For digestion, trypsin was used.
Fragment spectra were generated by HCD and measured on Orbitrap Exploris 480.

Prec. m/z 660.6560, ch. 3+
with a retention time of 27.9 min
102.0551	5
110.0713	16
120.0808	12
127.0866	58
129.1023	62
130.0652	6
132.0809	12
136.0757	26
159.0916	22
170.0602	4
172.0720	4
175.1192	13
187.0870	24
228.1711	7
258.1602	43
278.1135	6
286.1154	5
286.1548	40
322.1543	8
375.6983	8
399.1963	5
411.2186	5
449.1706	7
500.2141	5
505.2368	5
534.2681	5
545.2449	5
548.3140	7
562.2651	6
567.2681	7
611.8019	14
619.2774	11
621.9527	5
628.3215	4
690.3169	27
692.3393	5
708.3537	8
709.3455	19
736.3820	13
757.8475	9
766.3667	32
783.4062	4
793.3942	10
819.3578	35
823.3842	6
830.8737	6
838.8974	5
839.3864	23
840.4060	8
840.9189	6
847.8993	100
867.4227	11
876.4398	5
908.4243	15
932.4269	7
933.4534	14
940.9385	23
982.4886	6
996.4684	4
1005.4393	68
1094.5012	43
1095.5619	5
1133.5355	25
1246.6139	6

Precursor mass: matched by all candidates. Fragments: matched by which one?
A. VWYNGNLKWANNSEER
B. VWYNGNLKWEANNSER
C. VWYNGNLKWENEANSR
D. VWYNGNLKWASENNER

It is B, VWYNGNLKWEANNSER. Matching b and y ions: 12 for A, 15 for B, 12 for C and 12 for D.

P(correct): 0.90
Peak labels: 847.90 y14++ | 1005.44 y8 | 258.16 a2 | 286.15 b2 | 819.36 y7 | 766.37 y13++ | 690.32 y6 | 136.08 Y immonium | 1133.54 y9 | 839.39 y14-NH3++ | 940.94 y15++ | 159.09 W immonium | 709.35 y12++ | 175.12 y1 | 619.28 y5 | 757.85 y13-NH3++ | 567.27 y9++ | 932.43 y15-NH3++ | 1246.61 y10 | 278.11 YN internal | 505.24 y4 | 286.12 NGN internal | 399.20 NGNL internal | 102.06 E immonium | 838.90 b14++ | 172.07 NG internal